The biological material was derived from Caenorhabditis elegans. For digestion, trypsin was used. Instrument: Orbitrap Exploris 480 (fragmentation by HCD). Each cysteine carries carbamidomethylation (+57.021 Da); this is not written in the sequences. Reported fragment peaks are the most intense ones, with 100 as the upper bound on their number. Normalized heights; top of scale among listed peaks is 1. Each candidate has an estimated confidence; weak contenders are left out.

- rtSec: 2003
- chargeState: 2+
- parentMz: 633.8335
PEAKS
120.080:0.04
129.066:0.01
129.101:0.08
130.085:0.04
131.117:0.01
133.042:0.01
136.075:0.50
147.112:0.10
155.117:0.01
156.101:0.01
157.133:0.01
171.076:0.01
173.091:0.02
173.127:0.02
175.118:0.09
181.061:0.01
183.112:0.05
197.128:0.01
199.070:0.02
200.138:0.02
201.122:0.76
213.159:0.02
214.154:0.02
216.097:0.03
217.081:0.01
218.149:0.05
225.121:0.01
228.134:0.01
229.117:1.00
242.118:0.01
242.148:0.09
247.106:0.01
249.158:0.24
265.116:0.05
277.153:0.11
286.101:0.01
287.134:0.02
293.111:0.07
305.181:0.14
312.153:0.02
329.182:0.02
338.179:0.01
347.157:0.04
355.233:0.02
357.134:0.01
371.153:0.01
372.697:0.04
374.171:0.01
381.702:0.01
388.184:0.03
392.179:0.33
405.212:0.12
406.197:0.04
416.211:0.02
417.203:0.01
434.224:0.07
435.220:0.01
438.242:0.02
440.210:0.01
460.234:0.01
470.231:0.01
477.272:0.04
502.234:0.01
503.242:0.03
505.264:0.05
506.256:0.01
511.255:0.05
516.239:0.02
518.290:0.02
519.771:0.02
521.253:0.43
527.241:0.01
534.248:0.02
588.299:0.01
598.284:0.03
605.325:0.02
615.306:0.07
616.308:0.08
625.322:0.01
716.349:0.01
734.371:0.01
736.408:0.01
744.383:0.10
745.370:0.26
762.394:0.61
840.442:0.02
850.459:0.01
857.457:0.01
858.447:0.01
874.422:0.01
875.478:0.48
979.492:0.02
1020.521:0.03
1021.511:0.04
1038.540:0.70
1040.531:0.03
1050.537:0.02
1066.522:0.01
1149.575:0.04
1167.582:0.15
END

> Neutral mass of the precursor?
1265.652 Da, obtained as 2 × (m/z − 1.00728).

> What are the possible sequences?
#1 VEYLQISESAK - 99%

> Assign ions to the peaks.
229.117 → b2
201.122 → a2
1038.540 → y9
762.394 → y7
136.075 → Imm-Y
875.478 → y8
521.253 → y5
392.179 → b3
745.370 → y7-NH3
249.158 → YL-CO internal
1167.582 → y10
305.181 → y3
405.212 → YLQ internal
277.153 → YL internal
744.383 → y7-H2O
147.112 → y1
242.148 → LQ internal
129.101 → y1-H2O
434.224 → y4
615.306 → b5-H2O
293.111 → EY internal
218.149 → y2
505.264 → b4
265.116 → EY-CO internal
1021.511 → y9-NH3
372.697 → y7-H2O++
130.085 → y1-NH3
1149.575 → y10-H2O
406.197 → EYL internal
477.272 → a4
388.184 → EYL-H2O internal
1020.521 → y9-H2O
503.242 → y5-H2O
519.771 → y9++
416.211 → y4-H2O
518.290 → YLQI internal
200.138 → y2-H2O
214.154 → LQ-CO internal
355.233 → LQI internal
199.070 → SE-H2O internal
438.242 → y8++
329.182 → QIS internal
217.081 → SE internal
858.447 → y8-NH3
625.322 → precursor-NH3++
374.171 → b3-H2O
381.702 → y7++